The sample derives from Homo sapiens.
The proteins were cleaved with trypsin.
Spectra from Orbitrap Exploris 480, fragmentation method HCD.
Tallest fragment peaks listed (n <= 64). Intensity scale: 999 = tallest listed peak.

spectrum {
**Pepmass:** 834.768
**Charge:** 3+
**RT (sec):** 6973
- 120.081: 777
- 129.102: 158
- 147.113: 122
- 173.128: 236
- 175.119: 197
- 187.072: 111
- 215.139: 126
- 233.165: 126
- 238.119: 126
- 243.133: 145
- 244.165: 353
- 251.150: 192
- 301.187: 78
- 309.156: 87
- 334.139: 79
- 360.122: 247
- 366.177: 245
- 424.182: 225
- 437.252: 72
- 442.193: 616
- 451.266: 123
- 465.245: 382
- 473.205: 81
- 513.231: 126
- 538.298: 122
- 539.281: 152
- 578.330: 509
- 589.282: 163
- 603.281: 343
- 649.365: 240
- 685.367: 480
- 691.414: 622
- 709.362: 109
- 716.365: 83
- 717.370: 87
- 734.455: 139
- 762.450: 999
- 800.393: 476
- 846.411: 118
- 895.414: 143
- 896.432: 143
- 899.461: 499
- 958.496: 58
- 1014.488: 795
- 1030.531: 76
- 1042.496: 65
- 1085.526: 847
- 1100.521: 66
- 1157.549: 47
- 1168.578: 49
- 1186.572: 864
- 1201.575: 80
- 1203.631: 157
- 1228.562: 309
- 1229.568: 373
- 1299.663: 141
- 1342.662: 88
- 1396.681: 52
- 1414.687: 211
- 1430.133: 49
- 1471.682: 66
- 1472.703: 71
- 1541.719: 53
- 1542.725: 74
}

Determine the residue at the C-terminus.
R, that is, arginine.

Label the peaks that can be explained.
175.119 -> y1 | 451.266 -> y3 | 538.298 -> y4 | 685.367 -> y5 | 800.393 -> y6 | 899.461 -> y7 | 1014.488 -> y8 | 1085.526 -> y9 | 1186.572 -> y10 | 1299.663 -> y11 | 1414.687 -> y12 | 251.150 -> b2 | 366.177 -> b3 | 465.245 -> b4 | 578.330 -> b5 | 691.414 -> b6 | 762.450 -> b7 | 1203.631 -> b12 | 1396.681 -> y12-H2O | 437.252 -> a4 | 734.455 -> a7 | 187.072 -> internal AD | 215.139 -> internal LT | 442.193 -> internal PGTAD | 120.081 -> imm(F)

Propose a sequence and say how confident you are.
LHDVLIAPGTADLTADVDFSYLR (secure, 99%)

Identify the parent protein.
Protein arginine methyltransferase NDUFAF7, mitochondrial (NDUFAF7, Q7L592), residues 319 to 341.

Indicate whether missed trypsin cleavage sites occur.
It has none.

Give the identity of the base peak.
m/z 762.450 corresponds to b7, i.e. the first 7 residues (LHDVLIA), charge 1+.